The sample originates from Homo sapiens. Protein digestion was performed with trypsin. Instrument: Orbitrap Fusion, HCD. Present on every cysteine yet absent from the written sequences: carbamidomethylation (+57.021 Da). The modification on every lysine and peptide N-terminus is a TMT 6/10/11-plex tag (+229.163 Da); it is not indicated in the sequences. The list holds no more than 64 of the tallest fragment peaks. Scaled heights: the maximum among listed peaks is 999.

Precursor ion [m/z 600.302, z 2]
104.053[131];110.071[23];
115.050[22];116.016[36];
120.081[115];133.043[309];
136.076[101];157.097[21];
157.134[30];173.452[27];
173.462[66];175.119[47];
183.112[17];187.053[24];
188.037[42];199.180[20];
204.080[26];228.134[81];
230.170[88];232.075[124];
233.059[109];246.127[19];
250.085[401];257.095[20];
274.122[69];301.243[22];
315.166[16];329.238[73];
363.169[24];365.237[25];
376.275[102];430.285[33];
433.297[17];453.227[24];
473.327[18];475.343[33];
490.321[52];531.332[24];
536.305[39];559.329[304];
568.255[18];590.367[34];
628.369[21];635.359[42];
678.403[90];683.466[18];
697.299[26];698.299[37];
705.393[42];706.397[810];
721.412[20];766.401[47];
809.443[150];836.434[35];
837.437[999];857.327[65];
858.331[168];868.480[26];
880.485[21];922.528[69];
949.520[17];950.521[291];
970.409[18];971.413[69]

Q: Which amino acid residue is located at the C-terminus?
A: Residue: alanine (A).

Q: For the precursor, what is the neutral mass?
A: Mass (neutral) 1198.589 Da, computed as (m/z − 1.00728) × 2.

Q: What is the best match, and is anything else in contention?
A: VTEFMLCA
Confidence in the match: 0.99

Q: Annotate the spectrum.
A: imm. M at 104.05, imm. F at 120.08, imm. C(cam) at 133.04, intact tag at 230.17, y2-H2O at 232.08, int LC-CO at 246.13, y2 at 250.09, int LC at 274.12, a1 at 301.24, b1 at 329.24, y3 at 363.17, b2 at 430.29, a3 at 531.33, b3 at 559.33, a4 at 678.40, b4 at 706.40, a5 at 809.44, b5 at 837.44, a6 at 922.53, b6 at 950.52

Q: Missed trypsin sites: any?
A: Missed cleavages: none.

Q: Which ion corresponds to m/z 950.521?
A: That's b6 at m/z 950.521, in other words the first 6 residues (VTEFML), charge 1+.

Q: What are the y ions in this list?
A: y2 and y3.